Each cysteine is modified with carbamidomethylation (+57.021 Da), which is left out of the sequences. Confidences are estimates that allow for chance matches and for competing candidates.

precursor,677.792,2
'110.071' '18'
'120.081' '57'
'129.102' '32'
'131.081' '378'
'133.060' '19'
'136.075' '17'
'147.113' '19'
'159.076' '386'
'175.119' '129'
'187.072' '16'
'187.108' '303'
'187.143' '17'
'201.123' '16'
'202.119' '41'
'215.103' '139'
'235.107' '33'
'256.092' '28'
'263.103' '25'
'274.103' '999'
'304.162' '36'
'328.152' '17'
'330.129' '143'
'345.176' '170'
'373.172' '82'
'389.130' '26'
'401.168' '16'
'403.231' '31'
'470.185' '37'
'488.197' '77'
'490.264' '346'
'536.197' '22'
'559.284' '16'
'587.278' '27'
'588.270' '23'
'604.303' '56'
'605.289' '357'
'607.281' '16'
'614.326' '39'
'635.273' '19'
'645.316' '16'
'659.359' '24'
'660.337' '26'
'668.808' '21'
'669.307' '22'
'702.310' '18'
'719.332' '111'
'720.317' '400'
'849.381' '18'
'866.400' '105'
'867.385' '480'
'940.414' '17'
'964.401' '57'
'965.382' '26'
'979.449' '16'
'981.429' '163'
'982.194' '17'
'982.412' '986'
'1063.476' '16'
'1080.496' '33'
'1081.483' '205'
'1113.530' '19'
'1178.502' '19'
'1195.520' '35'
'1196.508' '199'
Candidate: SADVDFDN[+0.9840]SVER - 99%
Modified residues: deamidation on N8
Molecular formula: C55H83N15O25
Monoisotopic mass: 1353.5685 Da
Explained intensity: 86%
Cleavages seen: 10 of 11
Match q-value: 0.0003
Measured neutral mass: 1353.569 Da
Annotation:
* 175.119 = y1
* 304.162 = y2
* 403.231 = y3
* 490.264 = y4
* 605.289 = y5
* 720.317 = y6
* 867.385 = y7
* 982.412 = y8
* 1081.483 = y9
* 1196.508 = y10
* 159.076 = b2
* 274.103 = b3
* 373.172 = b4
* 488.197 = b5
* 635.273 = b6
* 587.278 = y5-H2O
* 588.270 = y5-NH3
* 702.310 = y6-H2O
* 849.381 = y7-H2O
* 964.401 = y8-H2O
* 965.382 = y8-NH3
* 1063.476 = y9-H2O
* 1178.502 = y10-H2O
* 256.092 = b3-H2O
* 470.185 = b5-H2O
* 131.081 = a2
* 345.176 = a4
* 187.072 = AD internal
* 187.108 = SV internal
* 215.103 = DV internal
* 235.107 = DF-CO internal
* 263.103 = DF internal
* 330.129 = DVD internal
* 401.168 = ADVD internal
* 120.081 = imm(F)

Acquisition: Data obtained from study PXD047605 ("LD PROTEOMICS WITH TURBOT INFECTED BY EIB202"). Origin (species): Scophthalmus maximus. Conditions of this sample: material: liver lipid droplets; time: 48 hours post-injection; treatment: PBS injection (control). For digestion, trypsin was used. The instrument was Q Exactive HF, and the fragmentation method was HCD.